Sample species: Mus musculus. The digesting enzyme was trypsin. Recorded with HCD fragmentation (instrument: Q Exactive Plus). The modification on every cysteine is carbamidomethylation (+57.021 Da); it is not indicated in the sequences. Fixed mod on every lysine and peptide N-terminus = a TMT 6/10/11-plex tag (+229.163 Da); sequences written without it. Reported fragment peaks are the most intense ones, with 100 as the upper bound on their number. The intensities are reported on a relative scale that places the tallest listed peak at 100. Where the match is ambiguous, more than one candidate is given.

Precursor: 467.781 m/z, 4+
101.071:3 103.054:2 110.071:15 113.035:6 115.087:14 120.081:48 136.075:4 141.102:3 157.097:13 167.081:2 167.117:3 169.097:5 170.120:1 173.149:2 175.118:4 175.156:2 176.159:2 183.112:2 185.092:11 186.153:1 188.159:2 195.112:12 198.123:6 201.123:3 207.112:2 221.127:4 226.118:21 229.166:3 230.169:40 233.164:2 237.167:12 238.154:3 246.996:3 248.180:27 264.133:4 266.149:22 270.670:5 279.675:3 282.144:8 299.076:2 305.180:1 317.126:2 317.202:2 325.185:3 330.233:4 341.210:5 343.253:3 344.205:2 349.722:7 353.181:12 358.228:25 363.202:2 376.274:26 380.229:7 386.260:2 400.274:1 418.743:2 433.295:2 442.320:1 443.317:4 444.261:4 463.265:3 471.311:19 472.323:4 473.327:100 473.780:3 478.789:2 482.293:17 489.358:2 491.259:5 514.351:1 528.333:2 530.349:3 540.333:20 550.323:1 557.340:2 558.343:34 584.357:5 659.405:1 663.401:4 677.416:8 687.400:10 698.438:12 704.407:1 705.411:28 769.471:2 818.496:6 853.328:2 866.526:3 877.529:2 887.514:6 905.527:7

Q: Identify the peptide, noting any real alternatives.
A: QLSFISPPAPQPK
How sure: 0.99

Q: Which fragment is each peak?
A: 101.071 [immonium Q], 120.081 [immonium F], 141.102 [int(PA-CO)], 157.097 [int(SP-CO)], 167.081 [int(SP-H2O)], 167.117 [int(PP-CO)], 169.097 [int(PA)], 183.112 [int(LS-H2O)], 185.092 [int(SP)], 195.112 [int(PP)], 198.123 [int(PQ-CO)], 201.123 [int(LS)], 226.118 [int(PQ)], 230.169 [intact tag], 237.167 [y2 2+], 264.133 [int(SPP-H2O)], 266.149 [int(PPA)], 282.144 [int(SPP)], 330.233 [a1], 341.210 [y4-NH3 2+], 349.722 [y4 2+], 353.181 [int(SPPA)], 358.228 [b1], 363.202 [int(PPAP)], 376.274 [y1], 443.317 [a2], 471.311 [b2], 473.327 [y2], 473.780 [y7-NH3 2+], 482.293 [y7 2+], 491.259 [int(PPAPQ)], 530.349 [a3], 540.333 [b3-H2O], 558.343 [b3], 584.357 [y3-NH3], 677.416 [a4], 687.400 [b4-H2O], 698.438 [y4], 705.411 [b4], 769.471 [y5], 818.496 [b5], 866.526 [y6], 877.529 [a6], 887.514 [b6-H2O], 905.527 [b6]

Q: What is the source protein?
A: U4/U6 small nuclear ribonucleoprotein Prp3 (Prpf3, Q922U1), residues 159 to 171.

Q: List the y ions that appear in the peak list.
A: y1, y2, y4, y5, y6 and y7.

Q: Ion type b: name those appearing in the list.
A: b1, b2, b3, b4, b5 and b6.

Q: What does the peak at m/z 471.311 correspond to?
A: Peak at m/z 471.311, assigned b2: the first 2 residues (QL), charge 1+.